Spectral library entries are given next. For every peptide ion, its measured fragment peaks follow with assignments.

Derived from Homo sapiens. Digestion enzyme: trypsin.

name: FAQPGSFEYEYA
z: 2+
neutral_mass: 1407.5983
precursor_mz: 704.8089
ms2:
  191.111: 11
  219.110: 27  # b2+
  236.106: 18
  253.118: 15  # y2+
  286.290: 12
  303.145: 11
  329.070: 16
  345.154: 13
  356.196: 12
  361.185: 13
  361.197: 23
  459.695: 11
  460.240: 26
  462.198: 12
  482.204: 30
  493.769: 12
  500.201: 12
  500.216: 45
  501.258: 15
  514.302: 51
  514.498: 12
  516.202: 14
  518.227: 88
  522.778: 12
  525.751: 16
  537.278: 12
  543.258: 12
  545.284: 25
  545.793: 23
  546.775: 13
  559.709: 12
  560.284: 11  # a6+
  561.255: 12
  570.293: 15
  571.259: 14  # b6-NH3+
  588.278: 45  # b6+
  593.269: 14
  604.242: 13
  604.603: 14
  626.798: 12
  629.263: 27
  637.291: 12
  645.250: 15
  651.808: 14
  656.257: 16  # y5-H2O+
  656.856: 12
  659.689: 13
  667.267: 14
  669.648: 12
  677.359: 14
  678.362: 29
  681.291: 40
  692.334: 23
  692.407: 14
  697.372: 14
  709.336: 13
  735.349: 31  # b7+
  747.306: 13
  782.328: 22
  790.433: 15
  790.454: 26
  791.414: 28
  792.313: 14
  793.321: 21
  810.333: 100
  821.377: 13
  822.404: 16
  862.382: 12
  864.391: 54  # b8+
  867.384: 15
  900.943: 19
  919.484: 47
  920.373: 19
  920.469: 12
  932.505: 12
  933.487: 12
  936.386: 11
  961.918: 16
  964.420: 17
  973.393: 19
  982.400: 11
  990.525: 51
  992.544: 15
  995.465: 16
  1009.427: 12  # b9-H2O+
  1022.517: 14
  1027.486: 14
  1028.420: 20
  1045.458: 24
  1062.441: 67  # y9+
  1063.462: 24
  1064.438: 13
  1101.782: 12
  1108.526: 18
  1139.449: 16  # b10-NH3+
  1156.488: 64  # b10+
  1157.508: 60
  1194.577: 17
  1217.667: 17
  1218.646: 15
Match probability: 0.99

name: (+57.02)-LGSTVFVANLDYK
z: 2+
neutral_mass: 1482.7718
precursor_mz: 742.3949
ms2:
  130.533: 5
  138.713: 6
  188.865: 4
  192.945: 7
  203.043: 6
  228.131: 13  # b2+
  287.167: 8  # a3+
  297.152: 5  # b3-H2O+
  298.159: 6
  299.173: 6  # ANL internal
  315.168: 5  # b3+
  317.184: 5
  325.184: 5
  336.171: 9
  353.183: 11  # y6-H2O++
  370.204: 5
  371.193: 11
  371.221: 6
  372.188: 9
  380.195: 35
  381.170: 6
  381.192: 8
  382.996: 5
  384.457: 5
  397.173: 5
  398.203: 85  # b4-H2O+
  399.859: 4
  406.135: 5
  416.217: 4  # b4+
  417.212: 9
  425.202: 6  # y3+
  426.202: 6
  426.253: 5
  442.267: 5
  449.248: 5
  452.248: 15
  452.265: 5
  461.208: 4
  470.278: 10
  471.256: 7
  479.261: 6
  487.285: 5  # a5+
  493.261: 5
  497.270: 47  # b5-H2O+
  498.252: 7
  498.281: 29
  514.215: 6
  515.283: 12  # b5+
  538.288: 13  # y4+
  539.273: 6
  577.257: 6
  589.318: 4
  604.269: 5
  618.313: 6
  622.351: 5
  627.312: 5
  651.309: 6
  652.327: 17  # y5+
  652.348: 8
  659.292: 5
  659.312: 5
  660.339: 15
  662.338: 5  # b6+
  663.352: 7
  667.364: 5
  700.295: 7
  702.852: 6
  711.304: 5
  714.226: 5
  715.871: 5
  718.376: 4
  723.365: 54  # y6+
  724.392: 5
  733.386: 5  # precursor-H2O++
  749.411: 6
  762.428: 11
  787.397: 8
  822.437: 34  # y7+
  823.430: 15
  824.409: 5
  842.808: 5
  872.480: 5
  889.492: 6
  948.589: 6
  953.490: 8
  969.504: 100  # y8+
  1048.629: 6
  1068.576: 25  # y9+
  1095.122: 5
  1122.603: 5
  1169.624: 17  # y10+
  1170.622: 24  # y10+ isotope
  1221.635: 4
  1256.660: 39  # y11+
  1256.745: 5
  1313.663: 5  # y12+
  1313.687: 12
  1313.713: 7
  1314.680: 18
  1315.667: 10
Match probability: 0.90